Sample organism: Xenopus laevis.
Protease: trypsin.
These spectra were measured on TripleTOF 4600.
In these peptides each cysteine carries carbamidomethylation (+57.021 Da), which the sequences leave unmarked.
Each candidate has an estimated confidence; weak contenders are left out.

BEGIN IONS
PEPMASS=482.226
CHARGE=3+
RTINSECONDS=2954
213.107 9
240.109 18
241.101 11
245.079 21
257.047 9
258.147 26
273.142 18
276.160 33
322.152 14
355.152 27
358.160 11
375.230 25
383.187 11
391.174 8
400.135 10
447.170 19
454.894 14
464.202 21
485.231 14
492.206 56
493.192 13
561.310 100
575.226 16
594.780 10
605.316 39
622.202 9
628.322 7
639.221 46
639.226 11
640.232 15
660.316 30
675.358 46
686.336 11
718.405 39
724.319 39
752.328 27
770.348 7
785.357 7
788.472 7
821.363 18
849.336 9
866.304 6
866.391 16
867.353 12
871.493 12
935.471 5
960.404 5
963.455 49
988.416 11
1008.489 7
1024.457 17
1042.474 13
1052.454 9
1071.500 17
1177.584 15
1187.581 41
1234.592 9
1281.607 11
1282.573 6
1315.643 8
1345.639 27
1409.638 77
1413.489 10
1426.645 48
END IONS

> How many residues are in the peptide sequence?
Its length is 11 residues.

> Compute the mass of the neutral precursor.
1443.656 Da, which is the difference m/z − 1.00728 multiplied by 3.

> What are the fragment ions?
276.160 y2
375.230 y3
561.310 y4
675.358 y5
1187.581 y9
1315.643 y10
258.147 y2-H2O
639.226 b5-H2O
867.353 b7-NH3
400.135 int. DHM(+15.99)

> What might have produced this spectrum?
EQDHM(+15.99)INWVEK
Estimated confidence: very high

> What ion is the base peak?
The ion y4 accounts for m/z 561.310: the last 4 residues (WVEK), charge 1+.

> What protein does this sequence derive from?
ATP synthase subunit b (atp5pb.S, Q9IAJ7), residues 207 to 217; the same sequence is also encoded elsewhere (other genes: 1).

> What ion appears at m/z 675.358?
What appears at m/z 675.358 is y5, namely the last 5 residues (NWVEK), charge 1+.